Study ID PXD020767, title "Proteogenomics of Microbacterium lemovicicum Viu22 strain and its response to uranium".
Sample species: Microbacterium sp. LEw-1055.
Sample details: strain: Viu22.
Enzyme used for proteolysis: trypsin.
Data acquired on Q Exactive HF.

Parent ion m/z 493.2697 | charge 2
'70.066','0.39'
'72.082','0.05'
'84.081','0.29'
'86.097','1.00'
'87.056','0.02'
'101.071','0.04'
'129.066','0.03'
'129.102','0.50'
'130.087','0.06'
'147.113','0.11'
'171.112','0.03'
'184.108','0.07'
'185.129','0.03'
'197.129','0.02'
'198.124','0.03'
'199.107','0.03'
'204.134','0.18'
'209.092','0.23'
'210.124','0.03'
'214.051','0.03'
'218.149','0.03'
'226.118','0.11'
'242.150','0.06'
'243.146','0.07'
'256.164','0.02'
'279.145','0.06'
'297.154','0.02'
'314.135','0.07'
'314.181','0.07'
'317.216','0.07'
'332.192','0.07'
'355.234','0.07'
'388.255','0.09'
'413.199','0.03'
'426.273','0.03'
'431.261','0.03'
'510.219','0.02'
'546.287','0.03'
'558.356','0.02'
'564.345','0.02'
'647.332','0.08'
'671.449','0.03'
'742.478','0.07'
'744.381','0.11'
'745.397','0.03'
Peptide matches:
1. GALPTDVNAK: 0.99
Modifications: none; Elemental formula: C42H72N12O15; Precursor error: +0.8 ppm; Matched intensity: 69%; Bond coverage: 8 of 9; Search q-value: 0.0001; Measured neutral mass: 984.525 Da; Order taken from the database: G1-A2
Labelled peaks:
y1: 147.11
y2: 218.15
y3: 332.19
y4: 431.26
y5: 546.29
y6: 647.33
y7: 744.38
b2: 129.07
b3: 242.15
y1-H2O: 129.10
y1-NH3: 130.09
a2: 101.07
internal PT-CO: 171.11
internal AL: 185.13
internal PT: 199.11
internal PTD: 314.14
internal PTDV: 413.20
imm(P): 70.07
imm(V): 72.08
imm(K-NH3): 84.08
imm(L/I): 86.10
imm(N): 87.06
Further peaks fit a co-eluting peptide: NKALAVALGK [z=2] - y2 204.13, b2 243.15, b3 314.18, y3 317.22, y4 388.26, y6 558.36, y8 742.48